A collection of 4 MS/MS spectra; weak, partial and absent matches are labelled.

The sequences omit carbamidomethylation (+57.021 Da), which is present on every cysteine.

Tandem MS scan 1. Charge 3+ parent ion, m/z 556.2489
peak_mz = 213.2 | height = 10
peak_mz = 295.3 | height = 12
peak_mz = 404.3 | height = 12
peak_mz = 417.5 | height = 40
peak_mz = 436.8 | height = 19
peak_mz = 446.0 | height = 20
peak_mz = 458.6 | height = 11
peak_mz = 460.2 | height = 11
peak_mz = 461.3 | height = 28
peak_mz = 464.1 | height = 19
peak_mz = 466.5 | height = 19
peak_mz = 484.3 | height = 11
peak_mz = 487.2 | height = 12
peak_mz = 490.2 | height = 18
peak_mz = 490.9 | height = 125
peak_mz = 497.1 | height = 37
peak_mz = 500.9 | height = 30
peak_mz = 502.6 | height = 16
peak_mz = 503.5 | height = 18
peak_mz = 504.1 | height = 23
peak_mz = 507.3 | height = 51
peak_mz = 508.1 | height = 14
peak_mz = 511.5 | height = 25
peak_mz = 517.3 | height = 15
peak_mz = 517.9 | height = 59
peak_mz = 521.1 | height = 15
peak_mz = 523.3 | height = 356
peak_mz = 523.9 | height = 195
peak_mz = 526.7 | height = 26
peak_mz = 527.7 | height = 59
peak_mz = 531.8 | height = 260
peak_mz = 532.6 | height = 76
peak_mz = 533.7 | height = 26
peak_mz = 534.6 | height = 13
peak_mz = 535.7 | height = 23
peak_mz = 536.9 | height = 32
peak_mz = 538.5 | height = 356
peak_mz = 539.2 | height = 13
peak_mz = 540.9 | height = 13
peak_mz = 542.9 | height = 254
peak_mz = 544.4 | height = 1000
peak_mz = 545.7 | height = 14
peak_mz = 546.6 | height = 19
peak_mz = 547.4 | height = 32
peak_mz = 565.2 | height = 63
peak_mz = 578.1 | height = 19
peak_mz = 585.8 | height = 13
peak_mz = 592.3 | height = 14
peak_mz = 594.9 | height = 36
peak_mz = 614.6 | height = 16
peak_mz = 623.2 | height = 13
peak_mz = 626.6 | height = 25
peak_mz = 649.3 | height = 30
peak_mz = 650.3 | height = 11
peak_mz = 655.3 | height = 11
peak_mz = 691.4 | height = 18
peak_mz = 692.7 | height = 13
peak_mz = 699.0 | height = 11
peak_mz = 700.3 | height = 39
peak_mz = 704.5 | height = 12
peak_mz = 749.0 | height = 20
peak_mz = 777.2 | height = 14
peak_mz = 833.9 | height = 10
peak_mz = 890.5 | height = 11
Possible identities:
* ATS(+79.97)PQPDGPSSTGGSLK | 0.90
* AT(+79.97)SPQPDGPSSTGGSLK | 0.05
Positional isomers that this scan does not fully resolve.
Modifications: phosphorylation on S3
Theoretical neutral mass: 1665.7247 Da
Explained intensity: 48%
Bonds covered: 4 of 16
Explained peaks for the first candidate:
peak_mz = 213.2 | height = 10 | annotation = none
peak_mz = 295.3 | height = 12 | annotation = none
peak_mz = 404.3 | height = 12 | annotation = none
peak_mz = 417.5 | height = 40 | annotation = none
peak_mz = 436.8 | height = 19 | annotation = none
peak_mz = 446.0 | height = 20 | annotation = y10++
peak_mz = 458.6 | height = 11 | annotation = none
peak_mz = 460.2 | height = 11 | annotation = none
peak_mz = 461.3 | height = 28 | annotation = y5
peak_mz = 464.1 | height = 19 | annotation = none
peak_mz = 466.5 | height = 19 | annotation = none
peak_mz = 484.3 | height = 11 | annotation = none
peak_mz = 487.2 | height = 12 | annotation = none
peak_mz = 490.2 | height = 18 | annotation = none
peak_mz = 490.9 | height = 125 | annotation = none
peak_mz = 497.1 | height = 37 | annotation = none
peak_mz = 500.9 | height = 30 | annotation = b10-H2O++
peak_mz = 502.6 | height = 16 | annotation = none
peak_mz = 503.5 | height = 18 | annotation = none
peak_mz = 504.1 | height = 23 | annotation = b11-H3PO4++
peak_mz = 507.3 | height = 51 | annotation = none
peak_mz = 508.1 | height = 14 | annotation = none
peak_mz = 511.5 | height = 25 | annotation = none
peak_mz = 517.3 | height = 15 | annotation = none
peak_mz = 517.9 | height = 59 | annotation = none
peak_mz = 521.1 | height = 15 | annotation = none
peak_mz = 523.3 | height = 356 | annotation = parent-H3PO4+++
peak_mz = 523.9 | height = 195 | annotation = none
peak_mz = 526.7 | height = 26 | annotation = none
peak_mz = 527.7 | height = 59 | annotation = none
peak_mz = 531.8 | height = 260 | annotation = none
peak_mz = 532.6 | height = 76 | annotation = none
peak_mz = 533.7 | height = 26 | annotation = none
peak_mz = 534.6 | height = 13 | annotation = none
peak_mz = 535.7 | height = 23 | annotation = none
peak_mz = 536.9 | height = 32 | annotation = none
peak_mz = 538.5 | height = 356 | annotation = none
peak_mz = 539.2 | height = 13 | annotation = none
peak_mz = 540.9 | height = 13 | annotation = none
peak_mz = 542.9 | height = 254 | annotation = y12-H2O++
peak_mz = 544.4 | height = 1000 | annotation = b11-H2O++
peak_mz = 545.7 | height = 14 | annotation = none
peak_mz = 546.6 | height = 19 | annotation = none
peak_mz = 547.4 | height = 32 | annotation = none
peak_mz = 565.2 | height = 63 | annotation = b5
peak_mz = 578.1 | height = 19 | annotation = none
peak_mz = 585.8 | height = 13 | annotation = none
peak_mz = 592.3 | height = 14 | annotation = none
peak_mz = 594.9 | height = 36 | annotation = b12-H2O++
peak_mz = 614.6 | height = 16 | annotation = none
peak_mz = 623.2 | height = 13 | annotation = none
peak_mz = 626.6 | height = 25 | annotation = none
peak_mz = 649.3 | height = 30 | annotation = y7
peak_mz = 650.3 | height = 11 | annotation = y7 isotope
peak_mz = 655.3 | height = 11 | annotation = none
peak_mz = 691.4 | height = 18 | annotation = none
peak_mz = 692.7 | height = 13 | annotation = none
peak_mz = 699.0 | height = 11 | annotation = none
peak_mz = 700.3 | height = 39 | annotation = none
peak_mz = 704.5 | height = 12 | annotation = none
peak_mz = 749.0 | height = 20 | annotation = none
peak_mz = 777.2 | height = 14 | annotation = none
peak_mz = 833.9 | height = 10 | annotation = none
peak_mz = 890.5 | height = 11 | annotation = none

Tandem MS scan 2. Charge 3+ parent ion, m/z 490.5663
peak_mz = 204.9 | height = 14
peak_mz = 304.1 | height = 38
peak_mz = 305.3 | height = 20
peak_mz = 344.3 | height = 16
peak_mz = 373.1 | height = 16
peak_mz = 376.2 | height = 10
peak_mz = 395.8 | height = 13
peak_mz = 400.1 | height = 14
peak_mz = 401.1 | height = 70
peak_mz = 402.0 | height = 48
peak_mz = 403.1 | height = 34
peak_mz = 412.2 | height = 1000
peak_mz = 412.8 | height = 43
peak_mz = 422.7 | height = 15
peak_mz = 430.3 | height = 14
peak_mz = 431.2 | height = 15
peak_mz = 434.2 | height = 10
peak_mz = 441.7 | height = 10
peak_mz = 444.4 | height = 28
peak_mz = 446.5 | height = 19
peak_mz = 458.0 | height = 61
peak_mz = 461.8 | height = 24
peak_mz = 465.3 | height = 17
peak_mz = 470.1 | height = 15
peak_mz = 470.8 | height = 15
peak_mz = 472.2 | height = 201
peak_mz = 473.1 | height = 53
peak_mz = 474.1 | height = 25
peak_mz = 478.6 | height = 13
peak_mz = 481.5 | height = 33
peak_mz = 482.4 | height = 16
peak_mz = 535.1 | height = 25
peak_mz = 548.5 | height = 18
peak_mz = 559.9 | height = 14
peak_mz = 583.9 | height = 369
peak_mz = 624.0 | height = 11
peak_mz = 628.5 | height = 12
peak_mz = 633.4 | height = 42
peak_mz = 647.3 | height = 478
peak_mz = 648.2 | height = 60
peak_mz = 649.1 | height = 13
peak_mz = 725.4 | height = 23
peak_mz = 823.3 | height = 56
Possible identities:
* GFVPFVPGS(+79.97)PTER | 0.95
Modifications: phosphorylation on S9
Theoretical neutral mass: 1468.6752 Da
Explained intensity: 67%
Bonds covered: 3 of 12
Explained peaks:
peak_mz = 204.9 | height = 14 | annotation = none
peak_mz = 304.1 | height = 38 | annotation = none
peak_mz = 305.3 | height = 20 | annotation = none
peak_mz = 344.3 | height = 16 | annotation = none
peak_mz = 373.1 | height = 16 | annotation = none
peak_mz = 376.2 | height = 10 | annotation = none
peak_mz = 395.8 | height = 13 | annotation = none
peak_mz = 400.1 | height = 14 | annotation = none
peak_mz = 401.1 | height = 70 | annotation = none
peak_mz = 402.0 | height = 48 | annotation = none
peak_mz = 403.1 | height = 34 | annotation = none
peak_mz = 412.2 | height = 1000 | annotation = y7++
peak_mz = 412.8 | height = 43 | annotation = y8-H3PO4++
peak_mz = 422.7 | height = 15 | annotation = none
peak_mz = 430.3 | height = 14 | annotation = none
peak_mz = 431.2 | height = 15 | annotation = none
peak_mz = 434.2 | height = 10 | annotation = none
peak_mz = 441.7 | height = 10 | annotation = none
peak_mz = 444.4 | height = 28 | annotation = none
peak_mz = 446.5 | height = 19 | annotation = none
peak_mz = 458.0 | height = 61 | annotation = none
peak_mz = 461.8 | height = 24 | annotation = y8++
peak_mz = 465.3 | height = 17 | annotation = none
peak_mz = 470.1 | height = 15 | annotation = none
peak_mz = 470.8 | height = 15 | annotation = none
peak_mz = 472.2 | height = 201 | annotation = none
peak_mz = 473.1 | height = 53 | annotation = none
peak_mz = 474.1 | height = 25 | annotation = none
peak_mz = 478.6 | height = 13 | annotation = none
peak_mz = 481.5 | height = 33 | annotation = none
peak_mz = 482.4 | height = 16 | annotation = none
peak_mz = 535.1 | height = 25 | annotation = none
peak_mz = 548.5 | height = 18 | annotation = none
peak_mz = 559.9 | height = 14 | annotation = none
peak_mz = 583.9 | height = 369 | annotation = b11++ or y10++
peak_mz = 624.0 | height = 11 | annotation = none
peak_mz = 628.5 | height = 12 | annotation = none
peak_mz = 633.4 | height = 42 | annotation = y11++
peak_mz = 647.3 | height = 478 | annotation = b6
peak_mz = 648.2 | height = 60 | annotation = none
peak_mz = 649.1 | height = 13 | annotation = none
peak_mz = 725.4 | height = 23 | annotation = y7-H3PO4
peak_mz = 823.3 | height = 56 | annotation = y7

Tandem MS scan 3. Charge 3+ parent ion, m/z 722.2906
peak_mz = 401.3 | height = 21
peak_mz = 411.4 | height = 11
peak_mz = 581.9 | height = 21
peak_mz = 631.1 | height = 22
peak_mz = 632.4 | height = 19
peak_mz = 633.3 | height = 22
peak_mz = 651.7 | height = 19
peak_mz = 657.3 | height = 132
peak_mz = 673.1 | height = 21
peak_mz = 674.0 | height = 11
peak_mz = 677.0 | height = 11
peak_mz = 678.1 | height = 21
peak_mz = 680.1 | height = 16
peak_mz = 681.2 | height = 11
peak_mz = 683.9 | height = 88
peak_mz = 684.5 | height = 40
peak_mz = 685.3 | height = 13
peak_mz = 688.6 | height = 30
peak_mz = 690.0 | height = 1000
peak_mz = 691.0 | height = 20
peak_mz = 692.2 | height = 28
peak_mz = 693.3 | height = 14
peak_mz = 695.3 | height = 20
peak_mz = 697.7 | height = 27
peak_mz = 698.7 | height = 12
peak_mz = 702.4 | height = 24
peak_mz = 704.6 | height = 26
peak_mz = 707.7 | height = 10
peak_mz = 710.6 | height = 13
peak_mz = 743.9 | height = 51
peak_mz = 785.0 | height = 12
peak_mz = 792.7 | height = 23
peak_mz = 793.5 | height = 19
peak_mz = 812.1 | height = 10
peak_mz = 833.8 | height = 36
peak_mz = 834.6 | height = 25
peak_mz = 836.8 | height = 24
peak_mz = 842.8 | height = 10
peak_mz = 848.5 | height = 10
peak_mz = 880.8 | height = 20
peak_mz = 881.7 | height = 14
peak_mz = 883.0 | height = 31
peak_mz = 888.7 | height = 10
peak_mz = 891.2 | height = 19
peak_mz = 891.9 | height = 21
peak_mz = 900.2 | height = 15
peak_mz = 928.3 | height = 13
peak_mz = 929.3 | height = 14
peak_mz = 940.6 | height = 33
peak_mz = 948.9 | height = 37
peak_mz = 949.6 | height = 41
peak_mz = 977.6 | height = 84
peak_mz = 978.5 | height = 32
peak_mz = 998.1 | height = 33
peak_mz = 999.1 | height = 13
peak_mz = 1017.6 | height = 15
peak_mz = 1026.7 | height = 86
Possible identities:
* IGDDYQNVNEVVS(+79.97)HGS(+79.97)GSK | 0.30
* IGDDYQNVNEVVS(+79.97)HGSGS(+79.97)K | 0.30
* IGDDYQNVNEVVSHGS(+79.97)GS(+79.97)K | 0.25
Positional isomers that this scan does not fully resolve.
Explained peaks for the first candidate:
peak_mz = 401.3 | height = 21 | annotation = b4
peak_mz = 411.4 | height = 11 | annotation = none
peak_mz = 581.9 | height = 21 | annotation = y11-H3PO4++
peak_mz = 631.1 | height = 22 | annotation = none
peak_mz = 632.4 | height = 19 | annotation = none
peak_mz = 633.3 | height = 22 | annotation = none
peak_mz = 651.7 | height = 19 | annotation = none
peak_mz = 657.3 | height = 132 | annotation = none
peak_mz = 673.1 | height = 21 | annotation = none
peak_mz = 674.0 | height = 11 | annotation = none
peak_mz = 677.0 | height = 11 | annotation = none
peak_mz = 678.1 | height = 21 | annotation = none
peak_mz = 680.1 | height = 16 | annotation = none
peak_mz = 681.2 | height = 11 | annotation = none
peak_mz = 683.9 | height = 88 | annotation = none
peak_mz = 684.5 | height = 40 | annotation = none
peak_mz = 685.3 | height = 13 | annotation = none
peak_mz = 688.6 | height = 30 | annotation = y13-H3PO4++
peak_mz = 690.0 | height = 1000 | annotation = parent-H3PO4+++
peak_mz = 691.0 | height = 20 | annotation = none
peak_mz = 692.2 | height = 28 | annotation = b6
peak_mz = 693.3 | height = 14 | annotation = b6 isotope
peak_mz = 695.3 | height = 20 | annotation = none
peak_mz = 697.7 | height = 27 | annotation = none
peak_mz = 698.7 | height = 12 | annotation = none
peak_mz = 702.4 | height = 24 | annotation = none
peak_mz = 704.6 | height = 26 | annotation = none
peak_mz = 707.7 | height = 10 | annotation = none
peak_mz = 710.6 | height = 13 | annotation = none
peak_mz = 743.9 | height = 51 | annotation = none
peak_mz = 785.0 | height = 12 | annotation = none
peak_mz = 792.7 | height = 23 | annotation = none
peak_mz = 793.5 | height = 19 | annotation = none
peak_mz = 812.1 | height = 10 | annotation = none
peak_mz = 833.8 | height = 36 | annotation = y15-H3PO4++
peak_mz = 834.6 | height = 25 | annotation = none
peak_mz = 836.8 | height = 24 | annotation = none
peak_mz = 842.8 | height = 10 | annotation = none
peak_mz = 848.5 | height = 10 | annotation = none
peak_mz = 880.8 | height = 20 | annotation = none
peak_mz = 881.7 | height = 14 | annotation = none
peak_mz = 883.0 | height = 31 | annotation = y15++
peak_mz = 888.7 | height = 10 | annotation = none
peak_mz = 891.2 | height = 19 | annotation = none
peak_mz = 891.9 | height = 21 | annotation = none
peak_mz = 900.2 | height = 15 | annotation = none
peak_mz = 928.3 | height = 13 | annotation = none
peak_mz = 929.3 | height = 14 | annotation = none
peak_mz = 940.6 | height = 33 | annotation = y16++
peak_mz = 948.9 | height = 37 | annotation = y17-H3PO4++
peak_mz = 949.6 | height = 41 | annotation = none
peak_mz = 977.6 | height = 84 | annotation = y18-H3PO4++
peak_mz = 978.5 | height = 32 | annotation = none
peak_mz = 998.1 | height = 33 | annotation = y17++
peak_mz = 999.1 | height = 13 | annotation = none
peak_mz = 1017.6 | height = 15 | annotation = none
peak_mz = 1026.7 | height = 86 | annotation = y18++

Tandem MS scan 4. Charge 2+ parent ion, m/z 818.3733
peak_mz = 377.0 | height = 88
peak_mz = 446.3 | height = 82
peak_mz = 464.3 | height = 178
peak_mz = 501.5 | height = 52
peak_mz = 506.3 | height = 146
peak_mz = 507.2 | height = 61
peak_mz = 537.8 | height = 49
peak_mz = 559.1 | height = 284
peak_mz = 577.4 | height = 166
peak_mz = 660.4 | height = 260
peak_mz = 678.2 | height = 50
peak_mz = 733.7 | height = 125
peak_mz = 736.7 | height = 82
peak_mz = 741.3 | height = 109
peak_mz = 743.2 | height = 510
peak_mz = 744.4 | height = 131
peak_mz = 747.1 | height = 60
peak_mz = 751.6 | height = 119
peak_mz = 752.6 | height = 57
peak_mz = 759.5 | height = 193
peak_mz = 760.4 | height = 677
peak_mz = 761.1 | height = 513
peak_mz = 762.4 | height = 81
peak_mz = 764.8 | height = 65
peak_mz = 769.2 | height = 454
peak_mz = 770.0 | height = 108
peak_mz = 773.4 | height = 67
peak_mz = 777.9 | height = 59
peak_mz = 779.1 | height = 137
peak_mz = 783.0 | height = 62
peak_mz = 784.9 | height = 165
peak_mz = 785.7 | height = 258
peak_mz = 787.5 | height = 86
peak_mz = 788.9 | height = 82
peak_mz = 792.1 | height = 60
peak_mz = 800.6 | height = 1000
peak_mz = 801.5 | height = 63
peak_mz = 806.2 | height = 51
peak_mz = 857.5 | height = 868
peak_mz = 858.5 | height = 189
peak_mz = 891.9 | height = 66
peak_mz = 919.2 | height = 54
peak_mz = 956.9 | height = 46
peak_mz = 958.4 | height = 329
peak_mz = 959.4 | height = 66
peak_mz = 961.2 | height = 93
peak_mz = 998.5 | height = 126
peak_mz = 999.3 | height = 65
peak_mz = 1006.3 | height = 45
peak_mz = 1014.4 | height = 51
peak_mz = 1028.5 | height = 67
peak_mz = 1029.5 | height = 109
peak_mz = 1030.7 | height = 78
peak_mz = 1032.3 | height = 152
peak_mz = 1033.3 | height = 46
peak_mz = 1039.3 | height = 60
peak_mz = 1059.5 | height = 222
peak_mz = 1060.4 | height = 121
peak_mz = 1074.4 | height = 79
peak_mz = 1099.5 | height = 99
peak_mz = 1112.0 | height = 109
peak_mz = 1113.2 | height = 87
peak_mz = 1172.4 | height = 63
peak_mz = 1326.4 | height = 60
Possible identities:
* (-17.03)-QHQSLTTPSS(+79.97)PVYK | 0.90
* (-17.03)-QHQSLTTPS(+79.97)SPVYK | 0.10
Positional isomers that this scan does not fully resolve.
Modifications: cyclisation to pyroglutamate on the N-terminus and phosphorylation on S10
Theoretical neutral mass: 1634.7342 Da
Explained intensity: 43%
Bonds covered: 8 of 13
Explained peaks for the first candidate:
peak_mz = 377.0 | height = 88 | annotation = b3
peak_mz = 446.3 | height = 82 | annotation = b4-H2O
peak_mz = 464.3 | height = 178 | annotation = b4
peak_mz = 501.5 | height = 52 | annotation = none
peak_mz = 506.3 | height = 146 | annotation = y4
peak_mz = 507.2 | height = 61 | annotation = y4 isotope
peak_mz = 537.8 | height = 49 | annotation = y10-H3PO4++
peak_mz = 559.1 | height = 284 | annotation = b5-H2O
peak_mz = 577.4 | height = 166 | annotation = b5
peak_mz = 660.4 | height = 260 | annotation = b6-H2O
peak_mz = 678.2 | height = 50 | annotation = b6
peak_mz = 733.7 | height = 125 | annotation = none
peak_mz = 736.7 | height = 82 | annotation = none
peak_mz = 741.3 | height = 109 | annotation = none
peak_mz = 743.2 | height = 510 | annotation = none
peak_mz = 744.4 | height = 131 | annotation = none
peak_mz = 747.1 | height = 60 | annotation = none
peak_mz = 751.6 | height = 119 | annotation = none
peak_mz = 752.6 | height = 57 | annotation = none
peak_mz = 759.5 | height = 193 | annotation = y7-H3PO4
peak_mz = 760.4 | height = 677 | annotation = y6
peak_mz = 761.1 | height = 513 | annotation = none
peak_mz = 762.4 | height = 81 | annotation = none
peak_mz = 764.8 | height = 65 | annotation = none
peak_mz = 769.2 | height = 454 | annotation = parent-H3PO4++
peak_mz = 770.0 | height = 108 | annotation = none
peak_mz = 773.4 | height = 67 | annotation = none
peak_mz = 777.9 | height = 59 | annotation = none
peak_mz = 779.1 | height = 137 | annotation = none
peak_mz = 783.0 | height = 62 | annotation = none
peak_mz = 784.9 | height = 165 | annotation = none
peak_mz = 785.7 | height = 258 | annotation = none
peak_mz = 787.5 | height = 86 | annotation = none
peak_mz = 788.9 | height = 82 | annotation = none
peak_mz = 792.1 | height = 60 | annotation = none
peak_mz = 800.6 | height = 1000 | annotation = none
peak_mz = 801.5 | height = 63 | annotation = none
peak_mz = 806.2 | height = 51 | annotation = none
peak_mz = 857.5 | height = 868 | annotation = y7
peak_mz = 858.5 | height = 189 | annotation = none
peak_mz = 891.9 | height = 66 | annotation = none
peak_mz = 919.2 | height = 54 | annotation = none
peak_mz = 956.9 | height = 46 | annotation = none
peak_mz = 958.4 | height = 329 | annotation = y8
peak_mz = 959.4 | height = 66 | annotation = y8 isotope
peak_mz = 961.2 | height = 93 | annotation = none
peak_mz = 998.5 | height = 126 | annotation = none
peak_mz = 999.3 | height = 65 | annotation = none
peak_mz = 1006.3 | height = 45 | annotation = none
peak_mz = 1014.4 | height = 51 | annotation = none
peak_mz = 1028.5 | height = 67 | annotation = none
peak_mz = 1029.5 | height = 109 | annotation = none
peak_mz = 1030.7 | height = 78 | annotation = none
peak_mz = 1032.3 | height = 152 | annotation = none
peak_mz = 1033.3 | height = 46 | annotation = none
peak_mz = 1039.3 | height = 60 | annotation = none
peak_mz = 1059.5 | height = 222 | annotation = y9
peak_mz = 1060.4 | height = 121 | annotation = y9 isotope
peak_mz = 1074.4 | height = 79 | annotation = none
peak_mz = 1099.5 | height = 99 | annotation = none
peak_mz = 1112.0 | height = 109 | annotation = none
peak_mz = 1113.2 | height = 87 | annotation = none
peak_mz = 1172.4 | height = 63 | annotation = none
peak_mz = 1326.4 | height = 60 | annotation = b12

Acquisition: The analysed material came from Arabidopsis thaliana. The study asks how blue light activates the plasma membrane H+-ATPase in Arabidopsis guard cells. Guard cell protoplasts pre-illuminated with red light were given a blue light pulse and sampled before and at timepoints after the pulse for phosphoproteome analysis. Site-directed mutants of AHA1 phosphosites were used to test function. Digest: trypsin. Source instrument: LTQ Orbitrap. MS2 resolution: low (0.5 m/z tolerance).